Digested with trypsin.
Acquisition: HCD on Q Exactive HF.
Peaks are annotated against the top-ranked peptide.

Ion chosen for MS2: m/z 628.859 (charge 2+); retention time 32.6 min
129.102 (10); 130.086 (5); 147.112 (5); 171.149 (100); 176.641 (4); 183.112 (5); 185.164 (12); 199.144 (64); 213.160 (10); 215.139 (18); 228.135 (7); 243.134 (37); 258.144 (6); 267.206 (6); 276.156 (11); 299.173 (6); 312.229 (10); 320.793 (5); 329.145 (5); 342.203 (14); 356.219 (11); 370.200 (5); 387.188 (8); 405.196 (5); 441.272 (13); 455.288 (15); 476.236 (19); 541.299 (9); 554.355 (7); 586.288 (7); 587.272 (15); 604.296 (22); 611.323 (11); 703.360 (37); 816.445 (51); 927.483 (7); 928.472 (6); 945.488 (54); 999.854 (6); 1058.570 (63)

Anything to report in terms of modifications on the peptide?
No, there is none to report.

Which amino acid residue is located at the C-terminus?
Lysine, i.e. K.

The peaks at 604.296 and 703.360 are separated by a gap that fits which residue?
The match is valine (V): gap 99.064, residue mass 99.068.

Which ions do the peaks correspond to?
171.149  a2
199.144  b2
1058.570  y9
945.488  y8
816.445  y7
703.360  y6
243.134  int IE
604.296  y5
476.236  y4
215.139  int IE-CO
455.288  int VIEL
587.272  y5-NH3
342.203  int VIE
441.272  b4
185.164  int VI-CO
276.156  y2
356.219  int IEL
213.160  int VI
312.229  b3
129.102  y1-H2O
387.188  y3-H2O
586.288  y5-H2O
927.483  y8-H2O
554.355  b5
228.135  int VQ
258.144  y2-H2O
299.173  int VQA
928.472  y8-NH3
147.112  y1
130.086  y1-NH3
329.145  int QAE
405.196  y3

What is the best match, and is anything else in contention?
VVIELVQAEEK, probability 0.99

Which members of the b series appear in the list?
b2, b3, b4 and b5.